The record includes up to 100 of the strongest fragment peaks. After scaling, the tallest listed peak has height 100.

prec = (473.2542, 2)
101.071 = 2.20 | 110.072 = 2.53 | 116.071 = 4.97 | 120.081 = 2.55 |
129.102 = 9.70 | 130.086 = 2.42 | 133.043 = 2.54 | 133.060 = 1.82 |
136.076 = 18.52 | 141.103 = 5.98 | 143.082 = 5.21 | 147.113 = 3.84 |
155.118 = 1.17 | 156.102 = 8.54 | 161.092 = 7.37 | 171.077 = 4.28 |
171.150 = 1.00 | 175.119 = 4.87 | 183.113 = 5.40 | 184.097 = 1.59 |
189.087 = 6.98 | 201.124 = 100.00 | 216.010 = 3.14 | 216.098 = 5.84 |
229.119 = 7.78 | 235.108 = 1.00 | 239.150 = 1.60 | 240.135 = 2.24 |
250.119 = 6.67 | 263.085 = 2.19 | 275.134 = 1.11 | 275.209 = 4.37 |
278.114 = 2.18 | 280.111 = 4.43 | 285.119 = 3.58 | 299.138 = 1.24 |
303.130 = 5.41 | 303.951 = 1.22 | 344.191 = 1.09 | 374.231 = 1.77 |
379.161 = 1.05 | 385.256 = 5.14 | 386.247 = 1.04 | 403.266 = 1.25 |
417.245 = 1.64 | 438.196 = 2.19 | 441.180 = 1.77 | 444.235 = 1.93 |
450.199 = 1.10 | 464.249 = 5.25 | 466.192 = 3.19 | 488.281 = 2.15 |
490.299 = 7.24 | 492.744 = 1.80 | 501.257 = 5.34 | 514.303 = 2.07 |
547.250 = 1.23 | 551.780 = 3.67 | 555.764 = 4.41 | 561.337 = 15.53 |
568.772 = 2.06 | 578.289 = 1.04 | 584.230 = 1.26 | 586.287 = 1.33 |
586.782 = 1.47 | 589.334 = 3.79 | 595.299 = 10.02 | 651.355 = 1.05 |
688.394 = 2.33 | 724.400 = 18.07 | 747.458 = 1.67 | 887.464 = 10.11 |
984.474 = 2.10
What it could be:
1. QEVTALER | good, 85%
Modifications: none; Chemical formula: C39H68N12O15; Monoisotopic mass: 944.4927 Da; Cleavages seen: 5 of 7; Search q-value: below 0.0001; Organism: Mus musculus; Residues whose order the peaks leave open: Q1-E2, L6-E7
Marked peaks: y(1) (175.119), y(3) (417.245), y(4) (488.281), y(5) (589.334), y(6) (688.394), a(1) (101.071), prec-H2O++ (464.249)
Likely also present: DISTNYYASQKK (3+), giving y(1) (147.113), b(2) (229.119), y(2) (275.209), y(3) (403.266), y(4) (490.299), y(5) (561.337), y(6) (724.400), y(7) (887.464)

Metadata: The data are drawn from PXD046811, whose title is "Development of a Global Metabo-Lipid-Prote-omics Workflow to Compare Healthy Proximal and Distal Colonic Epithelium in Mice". Source species: Mus musculus. Conditions of this sample: genotype: wild type; health: healthy. Proteins were digested with trypsin. These are HCD spectra acquired on Q Exactive HF-X.